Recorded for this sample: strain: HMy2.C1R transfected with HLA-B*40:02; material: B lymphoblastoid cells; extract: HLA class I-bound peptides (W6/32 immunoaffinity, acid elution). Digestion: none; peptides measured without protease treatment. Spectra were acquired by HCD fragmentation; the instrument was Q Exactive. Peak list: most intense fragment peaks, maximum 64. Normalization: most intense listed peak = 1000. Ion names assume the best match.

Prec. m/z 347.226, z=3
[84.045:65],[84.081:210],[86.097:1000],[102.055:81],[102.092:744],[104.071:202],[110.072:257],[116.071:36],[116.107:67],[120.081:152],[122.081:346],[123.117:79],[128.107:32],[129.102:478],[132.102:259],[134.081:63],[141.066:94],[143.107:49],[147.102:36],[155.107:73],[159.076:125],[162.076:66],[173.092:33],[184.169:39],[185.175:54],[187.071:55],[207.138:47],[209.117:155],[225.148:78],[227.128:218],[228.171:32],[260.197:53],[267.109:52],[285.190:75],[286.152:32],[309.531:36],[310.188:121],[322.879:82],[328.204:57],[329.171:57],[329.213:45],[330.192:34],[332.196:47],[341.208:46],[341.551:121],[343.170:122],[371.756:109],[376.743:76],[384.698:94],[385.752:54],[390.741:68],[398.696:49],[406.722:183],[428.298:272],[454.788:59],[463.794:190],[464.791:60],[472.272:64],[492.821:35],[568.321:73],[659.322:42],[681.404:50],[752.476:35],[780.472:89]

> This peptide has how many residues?
It contains 9 residues.

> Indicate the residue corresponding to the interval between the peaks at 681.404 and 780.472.
The residue matching the gap of 99.068 is valine (V), residue mass 99.068.

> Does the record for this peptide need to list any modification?
No, none.

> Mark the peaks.
imm. E-H2O 84.05; imm. K-NH3 84.08; imm. L/I 86.10; imm. E 102.06; y1 132.10; y2 260.20; b2 286.15; b6 2+ 341.21; parent-NH3 3+ 341.55; b3 343.17; b7 2+ 390.74; b8 2+ 454.79; b5 568.32; b6 681.40; a7 752.48; b7 780.47

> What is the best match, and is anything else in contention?
REGPKLVKL, probability 99%

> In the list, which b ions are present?
b2, b3, b5, b6, b7 and b8.

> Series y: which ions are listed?
y1 and y2.